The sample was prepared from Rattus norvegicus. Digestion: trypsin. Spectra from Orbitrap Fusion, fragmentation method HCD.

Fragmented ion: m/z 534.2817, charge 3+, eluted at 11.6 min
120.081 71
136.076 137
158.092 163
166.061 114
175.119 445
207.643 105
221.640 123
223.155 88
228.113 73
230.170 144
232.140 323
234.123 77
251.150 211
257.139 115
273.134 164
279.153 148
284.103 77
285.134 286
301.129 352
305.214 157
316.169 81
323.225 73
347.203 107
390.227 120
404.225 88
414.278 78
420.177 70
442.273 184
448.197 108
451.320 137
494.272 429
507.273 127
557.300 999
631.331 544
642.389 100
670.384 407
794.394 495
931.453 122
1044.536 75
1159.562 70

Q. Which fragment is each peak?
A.
  175.119 y(1) +R
  347.203 y(3) +TA
  494.272 y(4) +F
  631.331 y(5) +H
  316.169 y(5)++
  794.394 y(6) +Y
  931.453 y(7) +H
  1044.536 y(8) +L
  1159.562 y(9) +D
  442.273 b(1) +(tmtpro)-H
  221.640 b(1)++
  557.300 b(2) +D
  279.153 b(2)++
  670.384 b(3) +L
  404.225 b(4)++ +H
  158.092 y(1)-NH3
  414.278 a(1)
  642.389 a(3)
  223.155 LH-CO internal
  251.150 LH internal
  257.139 HF-CO internal
  273.134 HY-CO internal
  285.134 HF internal
  301.129 HY internal
  448.197 YHF internal
  120.081 immonium F
  136.076 immonium Y
  305.214 whole tag

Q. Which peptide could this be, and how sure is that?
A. (tmtpro)-HDLHYHFTAR
How sure: 99%